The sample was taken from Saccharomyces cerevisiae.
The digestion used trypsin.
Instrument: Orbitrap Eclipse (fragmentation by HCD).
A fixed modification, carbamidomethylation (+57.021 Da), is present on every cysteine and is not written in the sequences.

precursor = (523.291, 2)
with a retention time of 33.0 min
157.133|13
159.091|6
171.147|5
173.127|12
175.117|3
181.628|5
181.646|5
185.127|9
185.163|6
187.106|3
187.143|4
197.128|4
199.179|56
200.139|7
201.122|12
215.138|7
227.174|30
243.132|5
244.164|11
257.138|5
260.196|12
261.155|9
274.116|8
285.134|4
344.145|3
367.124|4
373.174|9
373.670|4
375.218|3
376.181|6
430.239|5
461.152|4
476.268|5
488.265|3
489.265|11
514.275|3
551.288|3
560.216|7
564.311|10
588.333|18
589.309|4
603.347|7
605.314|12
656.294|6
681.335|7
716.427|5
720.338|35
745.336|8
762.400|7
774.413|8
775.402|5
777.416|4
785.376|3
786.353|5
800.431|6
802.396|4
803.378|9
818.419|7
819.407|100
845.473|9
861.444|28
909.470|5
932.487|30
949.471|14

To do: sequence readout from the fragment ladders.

The 2+ precursor at m/z 523.291 corresponds to a neutral mass of 1044.567 Da.

y-ion series, C-terminus onward, starting at 19.018 (water plus a proton):
y2 260.196: +241.178 = possibly K + L/I (order not shown)
y3 375.218: +115.022 = D
y4 476.268: +101.050 = T
y5 605.314: +129.046 = E
y6 720.338: +115.024 = D
y7 819.407: +99.069 = V
y8 932.487: +113.080 = L/I
Gap from the last y ion to MH+: 113.09 = L/I

These steps get as far as LLVDETD<241.178>, leaving the gaps open. Leu and Ile weigh the same, so both are written L.

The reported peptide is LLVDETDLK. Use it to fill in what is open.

LK weighs 241.179, for the gap of 241.178.
The peptide's calculated mass is 1044.570 Da.

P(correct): 0.99
Matched peaks:
ion	m/z
a2	199.179
b2	227.174
y2	260.196
int. VDE	344.145
y3	375.218
int. DETD	461.152
y4	476.268
y5	605.314
y6	720.338
y7	819.407
y8	932.487